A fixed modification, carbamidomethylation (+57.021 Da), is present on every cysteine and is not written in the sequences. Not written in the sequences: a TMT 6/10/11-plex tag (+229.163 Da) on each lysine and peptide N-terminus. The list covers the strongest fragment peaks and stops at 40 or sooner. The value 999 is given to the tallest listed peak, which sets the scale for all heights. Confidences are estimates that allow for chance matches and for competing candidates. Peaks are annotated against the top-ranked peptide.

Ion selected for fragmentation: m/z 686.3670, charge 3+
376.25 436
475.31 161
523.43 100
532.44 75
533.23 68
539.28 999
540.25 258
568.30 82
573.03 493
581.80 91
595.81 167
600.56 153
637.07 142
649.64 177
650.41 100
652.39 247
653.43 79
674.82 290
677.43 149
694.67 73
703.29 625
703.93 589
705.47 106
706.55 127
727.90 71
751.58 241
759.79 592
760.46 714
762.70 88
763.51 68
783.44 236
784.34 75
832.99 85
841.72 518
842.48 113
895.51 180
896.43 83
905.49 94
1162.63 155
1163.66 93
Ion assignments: 376.25 = y1+ +K, 539.28 = y2+ +Y, 652.39 = y3+ +I, 895.51 = y5+ +NE, 905.49 = b6+, 532.44 = b8++ +GT, 1162.63 = b9+ +V, 581.80 = b9++, 703.29 = b11++ +NE, 759.79 = b12++ +I, 841.72 = b13++ +Y, 523.43 = b8-H2O++, 573.03 = b9-H2O++, 568.30 = y8-NH3++ or y8-H2O++, 540.25 = y2+ iso1, 653.43 = y3+ iso1, 896.43 = y5+ iso1, 1163.66 = b9+ iso1
Leading candidate: ADINDFGTVNEIYK
Conf.: 90%
Close rivals: none found
Modified residues: only the fixed ones; Formula: C87[13C]8H147N19[15N]2O29; Calculated mass: 2056.0883 Da; Precursor error: -4.4 ppm; Cleavages seen: 6 of 13; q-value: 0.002; Order not shown by the fragments: A1-F6, G7-T8, N10-E11

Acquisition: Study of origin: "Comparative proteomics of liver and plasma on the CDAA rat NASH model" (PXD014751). The sample originates from Rattus norvegicus. Sample details: strain: Han Wistar (RjHan:WI); time: 12 weeks on diet; diet: CDAA and CSAA animals mixed in one TMT plex. The proteins were cleaved with trypsin. For these measurements the instrument was Orbitrap Fusion Lumos and fragmentation was done by CID. The fragment scans are low resolution (about ±0.5 m/z).